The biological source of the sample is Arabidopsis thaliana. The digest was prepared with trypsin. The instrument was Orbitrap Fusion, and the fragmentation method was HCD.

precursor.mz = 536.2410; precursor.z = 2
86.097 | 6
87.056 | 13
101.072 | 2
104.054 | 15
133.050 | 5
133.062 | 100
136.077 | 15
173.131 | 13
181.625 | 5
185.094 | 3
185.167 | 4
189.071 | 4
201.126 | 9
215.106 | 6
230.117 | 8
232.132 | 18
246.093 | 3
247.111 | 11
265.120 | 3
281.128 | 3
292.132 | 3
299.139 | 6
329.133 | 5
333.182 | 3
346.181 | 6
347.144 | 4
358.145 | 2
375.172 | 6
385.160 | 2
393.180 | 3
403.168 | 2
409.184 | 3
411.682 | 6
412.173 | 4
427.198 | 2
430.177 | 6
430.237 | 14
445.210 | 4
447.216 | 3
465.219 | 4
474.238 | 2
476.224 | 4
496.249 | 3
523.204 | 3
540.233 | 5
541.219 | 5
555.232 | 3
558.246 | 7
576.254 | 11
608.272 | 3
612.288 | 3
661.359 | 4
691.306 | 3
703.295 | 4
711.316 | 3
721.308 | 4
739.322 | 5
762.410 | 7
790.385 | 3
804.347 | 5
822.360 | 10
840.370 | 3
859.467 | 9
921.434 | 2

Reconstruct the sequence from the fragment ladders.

With a charge of 2+, the precursor at m/z 536.2410 amounts to 1070.467 Da as a neutral molecule.

y fragments, read from the C-terminus, starting with one water and one proton (19.018):
y1 133.062: +114.044 = N
y2 232.132: +99.070 = V
y3 333.182: +101.050 = T
y4 496.249: +163.067 = Y
Mass difference, last y ion to MH+: 575.23 = unidentified residues

The b ions, taken from the N-terminus, build up from a proton (1.007):
b2 189.071: +188.064 = a gap that could be G + M, or S + T
b3 246.093: +57.022 = G
b4 347.144: +101.051 = T
b6 576.254: +229.110 = a gap that could be Q + T
b7 739.322: +163.068 = Y
b8 840.370: +101.048 = T
Going from the last b ion to the whole peptide (MH+ minus water): 213.09 = a gap that could be N + V

That gives <188.064>GT<229.110>YTVN; these steps do not settle the rest.

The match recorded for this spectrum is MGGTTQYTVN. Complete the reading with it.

188.064 = MG (calculated 188.062)
229.110 = TQ (calculated 229.106)
Its calculated mass is 1070.470 Da, and the precursor gives 1070.467.

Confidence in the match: very strong, 99%
Peaks accounted for:
N immonium 87.056
Q immonium 101.072
M immonium 104.054
y1 133.062
Y immonium 136.077
TV-28 internal 173.131
b2 189.071
TV internal 201.126
y2-17 215.106
TQ internal 230.117
y2 232.132
b3 246.093
YT-18 internal 247.111
YT internal 265.120
QY internal 292.132
b4-18 329.133
y3 333.182
b4 347.144
TQY-18 internal 375.172
TQY internal 393.180
b5-18 430.177
y4 496.249
b6-18 558.246
b6 576.254
b7-18 721.308
b7 739.322
b8-18 822.360
b8 840.370
b9-18 921.434